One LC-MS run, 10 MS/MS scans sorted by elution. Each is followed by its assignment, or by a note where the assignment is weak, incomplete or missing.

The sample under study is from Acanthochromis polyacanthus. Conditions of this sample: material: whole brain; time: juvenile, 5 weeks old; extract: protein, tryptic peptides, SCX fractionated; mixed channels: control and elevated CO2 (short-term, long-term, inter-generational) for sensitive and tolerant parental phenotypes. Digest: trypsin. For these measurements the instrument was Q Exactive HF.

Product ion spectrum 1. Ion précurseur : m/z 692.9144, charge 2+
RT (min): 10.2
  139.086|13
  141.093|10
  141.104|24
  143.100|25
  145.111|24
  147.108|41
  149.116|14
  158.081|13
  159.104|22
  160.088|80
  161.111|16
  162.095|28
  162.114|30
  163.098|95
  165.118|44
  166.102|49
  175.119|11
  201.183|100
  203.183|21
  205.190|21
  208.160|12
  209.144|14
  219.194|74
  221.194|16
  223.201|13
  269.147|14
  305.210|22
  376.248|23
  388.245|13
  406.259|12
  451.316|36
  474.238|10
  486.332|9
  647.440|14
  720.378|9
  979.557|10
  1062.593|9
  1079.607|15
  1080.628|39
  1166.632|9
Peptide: (itraq8)-TTGSSPVK(itraq8) [high, 90%]
PTMs: an iTRAQ 8-plex tag on the N-terminus and an iTRAQ 8-plex tag on K8 | Formula: C46[13C]14H105N15[15N]2O19 | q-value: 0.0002 | Protein match: Si:ch211-137a8.4 (A0A3Q1GQ58) | Position in protein: 590-597 | Species: Acanthochromis polyacanthus | Measured neutral mass: 1383.814 Da | Stretches of unproven order: T2-S5, P6-V7
Fragment assignments: 451.32 (y1) | 647.44 (y3) | 979.56 (y7) | 406.26 (b1) | 720.38 (b5-H2O) | 305.21 (tag ion)

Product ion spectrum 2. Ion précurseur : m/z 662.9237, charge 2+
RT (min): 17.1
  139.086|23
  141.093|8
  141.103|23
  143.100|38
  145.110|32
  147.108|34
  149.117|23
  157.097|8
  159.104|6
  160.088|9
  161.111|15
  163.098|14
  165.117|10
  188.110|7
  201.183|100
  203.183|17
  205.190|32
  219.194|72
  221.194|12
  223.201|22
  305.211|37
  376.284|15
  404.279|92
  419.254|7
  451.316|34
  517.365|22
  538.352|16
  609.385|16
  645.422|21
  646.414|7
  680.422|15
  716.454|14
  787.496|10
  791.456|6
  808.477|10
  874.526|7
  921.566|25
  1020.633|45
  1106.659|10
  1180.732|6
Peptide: (itraq8)-VLQAASK(itraq8) [very high, 99%]
PTMs: an iTRAQ 8-plex tag on the N-terminus and an iTRAQ 8-plex tag on K7 | Formula: C45[13C]14H105N15[15N]2O16 | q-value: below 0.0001 | Measured neutral mass: 1323.833 Da | Stretches of unproven order: none
Fragment assignments: 451.32 (y1) | 538.35 (y2) | 609.39 (y3) | 680.42 (y4) | 808.48 (y5) | 921.57 (y6) | 404.28 (b1) | 517.37 (b2) | 645.42 (b3) | 716.45 (b4) | 787.50 (b5) | 874.53 (b6) | 791.46 (y5-NH3) | 376.28 (a1) | 305.21 (tag ion)

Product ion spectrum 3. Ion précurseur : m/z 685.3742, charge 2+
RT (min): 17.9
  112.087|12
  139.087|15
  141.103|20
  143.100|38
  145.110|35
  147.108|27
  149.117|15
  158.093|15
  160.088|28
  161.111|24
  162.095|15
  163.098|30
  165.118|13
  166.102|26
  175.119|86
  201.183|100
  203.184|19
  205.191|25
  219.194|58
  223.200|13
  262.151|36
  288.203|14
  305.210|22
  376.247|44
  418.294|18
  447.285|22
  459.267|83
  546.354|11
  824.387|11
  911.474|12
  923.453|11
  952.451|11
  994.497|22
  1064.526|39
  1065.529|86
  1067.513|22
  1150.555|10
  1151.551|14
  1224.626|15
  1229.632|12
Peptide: (itraq8)-AAVSYDGLNR [very high, 99%]
PTMs: an iTRAQ 8-plex tag on the N-terminus | Formula: C52[13C]7H96N17[15N]O19 | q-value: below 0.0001 | Measured neutral mass: 1368.734 Da | Stretches of unproven order: S4-D6, G7-N9
Fragment assignments: 175.12 (y1) | 459.27 (y4) | 824.39 (y7) | 923.45 (y8) | 994.50 (y9) | 376.25 (b1) | 447.29 (b2) | 546.35 (b3) | 911.47 (b6) | 158.09 (y1-NH3) | 112.09 (imm R-NH3) | 305.21 (tag ion)

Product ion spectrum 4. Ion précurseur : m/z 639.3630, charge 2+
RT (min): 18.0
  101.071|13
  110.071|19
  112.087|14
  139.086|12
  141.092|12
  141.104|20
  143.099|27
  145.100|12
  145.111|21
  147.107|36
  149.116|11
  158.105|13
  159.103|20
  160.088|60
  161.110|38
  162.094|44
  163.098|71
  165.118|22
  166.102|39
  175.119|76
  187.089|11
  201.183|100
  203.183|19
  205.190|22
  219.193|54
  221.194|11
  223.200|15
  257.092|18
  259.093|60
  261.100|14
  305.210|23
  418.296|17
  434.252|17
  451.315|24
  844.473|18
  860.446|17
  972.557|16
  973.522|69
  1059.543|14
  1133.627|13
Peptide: (itraq8)-ETVQPLMR [moderate, 65%]
Measured neutral mass: 1276.711 Da
Fragment assignments: 175.12 (y1) | 844.47 (y7) | 434.25 (b1) | 972.56 (b6) | 101.07 (imm Q) | 112.09 (imm R-NH3) | 305.21 (tag ion)

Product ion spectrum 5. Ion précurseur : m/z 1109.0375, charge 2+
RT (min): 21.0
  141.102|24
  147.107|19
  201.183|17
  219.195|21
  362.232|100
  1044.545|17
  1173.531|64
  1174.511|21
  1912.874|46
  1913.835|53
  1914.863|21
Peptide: (itraq8)-GPPGNIGM(ox)PGM(ox)TGPQGEAGR [low, 60%]
Measured neutral mass: 2216.060 Da
Fragment assignments: 1173.53 (y12) | 362.23 (b1) | 1044.55 (b8) | 1914.86 (b17)

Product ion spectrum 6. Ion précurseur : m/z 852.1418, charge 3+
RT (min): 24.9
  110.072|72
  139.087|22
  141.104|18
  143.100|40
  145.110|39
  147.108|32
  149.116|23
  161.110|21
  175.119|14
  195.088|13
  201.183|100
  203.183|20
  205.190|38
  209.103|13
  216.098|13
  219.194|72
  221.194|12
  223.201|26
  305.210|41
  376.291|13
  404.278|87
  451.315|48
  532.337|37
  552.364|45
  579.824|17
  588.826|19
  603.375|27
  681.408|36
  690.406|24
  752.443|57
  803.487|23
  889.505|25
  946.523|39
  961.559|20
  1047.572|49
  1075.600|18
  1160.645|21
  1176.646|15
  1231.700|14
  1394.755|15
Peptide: (itraq8)-VQASLSANTFAITGHAETK(itraq8) [very high, 99%]
PTMs: an iTRAQ 8-plex tag on the N-terminus and an iTRAQ 8-plex tag on K19 | Formula: C98[13C]14H184N30[15N]2O35 | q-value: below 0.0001 | Measured neutral mass: 2553.404 Da | Stretches of unproven order: S6-A7
Fragment assignments: 451.32 (y1) | 552.36 (y2) | 681.41 (y3) | 752.44 (y4) | 889.51 (y5) | 946.52 (y6) | 1047.57 (y7) | 1160.65 (y8) | 1231.70 (y9) | 404.28 (b1) | 532.34 (b2) | 603.38 (b3) | 690.41 (b4) | 803.49 (b5) | 961.56 (b7) | 1075.60 (b8) | 1176.65 (b9) | 1394.76 (b11) | 195.09 (int GH) | 209.10 (int HA) | 216.10 (int NT) | 110.07 (imm H) | 305.21 (tag ion)

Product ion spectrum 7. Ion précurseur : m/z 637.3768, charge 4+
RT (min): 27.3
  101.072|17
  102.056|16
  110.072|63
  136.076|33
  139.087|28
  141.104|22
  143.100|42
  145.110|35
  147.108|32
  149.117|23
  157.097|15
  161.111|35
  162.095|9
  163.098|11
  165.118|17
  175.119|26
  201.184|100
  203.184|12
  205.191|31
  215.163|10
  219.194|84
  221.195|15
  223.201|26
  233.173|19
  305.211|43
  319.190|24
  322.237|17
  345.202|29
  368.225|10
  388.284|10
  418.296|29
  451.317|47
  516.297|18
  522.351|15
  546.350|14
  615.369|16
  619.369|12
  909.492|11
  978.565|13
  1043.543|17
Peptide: (itraq8)-LQSFEVQK(itraq8)PPFDAK(itraq8) [high, 90%]
PTMs: an iTRAQ 8-plex tag on the N-terminus, an iTRAQ 8-plex tag on K8 and an iTRAQ 8-plex tag on K14 | Formula: C97[13C]21H188N27[15N]3O31 | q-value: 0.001 | Measured neutral mass: 2545.478 Da | Stretches of unproven order: S3-E5, V6-K8, P9-F11
Fragment assignments: 451.32 (y1) | 522.35 (y2) | 319.19 (y3²⁺) | 978.57 (y6) | 418.30 (b1) | 546.35 (b2) | 909.49 (b5) | 619.37 (y3-H2O) | 615.37 (b3-H2O) | 101.07 (imm Q) | 102.06 (imm E) | 305.21 (tag ion)

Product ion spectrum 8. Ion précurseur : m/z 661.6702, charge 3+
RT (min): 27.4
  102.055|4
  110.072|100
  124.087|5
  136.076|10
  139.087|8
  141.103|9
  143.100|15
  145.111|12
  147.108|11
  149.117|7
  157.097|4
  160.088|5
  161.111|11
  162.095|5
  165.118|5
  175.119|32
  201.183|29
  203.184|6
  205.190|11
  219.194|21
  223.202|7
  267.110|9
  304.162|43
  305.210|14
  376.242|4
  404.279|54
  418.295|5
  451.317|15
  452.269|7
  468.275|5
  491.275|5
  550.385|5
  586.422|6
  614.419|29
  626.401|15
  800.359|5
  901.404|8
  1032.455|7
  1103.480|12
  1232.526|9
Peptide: (itraq8)-VPLHEAMTFAYDER [very high, 99%]
PTMs: an iTRAQ 8-plex tag on the N-terminus | Formula: C82[13C]7H135N22[15N]O26S | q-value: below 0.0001 | Protein match: Uridine diphosphate glucose pyrophosphatase NUDT14 (A0A3Q1EIV4) | Position in protein: 187-200 | Species: Acanthochromis polyacanthus | Measured neutral mass: 1981.989 Da | Stretches of unproven order: P2-L3, F9-D12
Fragment assignments: 175.12 (y1) | 304.16 (y2) | 800.36 (y6) | 901.40 (y7) | 1032.46 (y8) | 1103.48 (y9) | 1232.53 (y10) | 404.28 (b1) | 614.42 (b3) | 376.24 (b4²⁺) | 586.42 (a3) | 267.11 (int HE) | 102.06 (imm E) | 110.07 (imm H) | 136.08 (imm Y) | 305.21 (tag ion)

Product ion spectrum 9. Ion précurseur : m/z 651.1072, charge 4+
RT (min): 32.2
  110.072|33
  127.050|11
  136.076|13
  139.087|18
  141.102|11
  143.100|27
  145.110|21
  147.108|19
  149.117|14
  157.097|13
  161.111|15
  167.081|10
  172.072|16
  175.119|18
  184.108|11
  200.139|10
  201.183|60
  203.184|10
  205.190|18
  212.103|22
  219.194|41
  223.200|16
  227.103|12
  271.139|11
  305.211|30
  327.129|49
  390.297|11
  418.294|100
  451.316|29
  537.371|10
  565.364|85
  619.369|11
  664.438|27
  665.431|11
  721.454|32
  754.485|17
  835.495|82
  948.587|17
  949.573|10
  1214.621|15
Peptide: (itraq8)-LFVGNLPNDITEDDFRK(itraq8) [very high, 99%]
PTMs: an iTRAQ 8-plex tag on the N-terminus and an iTRAQ 8-plex tag on K17 | Formula: C103[13C]14H185N29[15N]2O35 | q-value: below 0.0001 | Protein match: Splicing factor proline/glutamine-rich (A0A3Q1FTV8) | Position in protein: 288-304 | Species: Acanthochromis polyacanthus | Measured neutral mass: 2600.400 Da | Stretches of unproven order: P7-I10, T11-D14, F15-R16
Fragment assignments: 451.32 (y1) | 754.49 (y3) | 1214.62 (y7) | 418.29 (b1) | 565.36 (b2) | 664.44 (b3) | 721.45 (b4) | 835.50 (b5) | 948.59 (b6) | 390.30 (a1) | 537.37 (a2) | 157.10 (int VG) | 172.07 (int GN) | 184.11 (int PN-CO) | 212.10 (int PN) | 271.14 (int VGN) | 327.13 (int PND) | 305.21 (tag ion)

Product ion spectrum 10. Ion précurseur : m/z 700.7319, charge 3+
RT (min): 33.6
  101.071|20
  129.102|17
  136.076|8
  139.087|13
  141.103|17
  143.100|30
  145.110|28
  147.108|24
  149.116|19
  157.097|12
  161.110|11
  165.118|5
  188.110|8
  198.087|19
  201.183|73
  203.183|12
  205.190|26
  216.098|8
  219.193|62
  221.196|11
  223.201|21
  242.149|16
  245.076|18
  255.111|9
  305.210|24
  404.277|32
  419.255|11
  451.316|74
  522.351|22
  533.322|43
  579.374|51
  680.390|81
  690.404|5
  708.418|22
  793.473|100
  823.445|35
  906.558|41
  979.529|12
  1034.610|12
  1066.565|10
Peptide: (itraq8)-VEFLIQSGVDEGAK(itraq8) [very high, 99%]
PTMs: an iTRAQ 8-plex tag on the N-terminus and an iTRAQ 8-plex tag on K14 | Formula: C80[13C]14H154N22[15N]2O29 | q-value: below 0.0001 | Protein match: Methylmalonate-semialdehyde/malonate-semialdehyde dehydrogenase [acylating], mitochondrial (ALDH6A1, A0A3Q1GPY9) | Position in protein: 359-372 | Species: Acanthochromis polyacanthus | Measured neutral mass: 2099.174 Da | Stretches of unproven order: G8-V9
Fragment assignments: 451.32 (y1) | 522.35 (y2) | 579.37 (y3) | 708.42 (y4) | 823.45 (y5) | 979.53 (y7) | 1066.57 (y8) | 404.28 (b1) | 533.32 (b2) | 680.39 (b3) | 793.47 (b4) | 906.56 (b5) | 1034.61 (b6) | 690.40 (y4-H2O) | 129.10 (int GV-CO) | 157.10 (int GV) | 198.09 (int QS-H2O) | 216.10 (int QS) | 242.15 (int IQ) | 245.08 (int DE) | 101.07 (imm Q) | 305.21 (tag ion)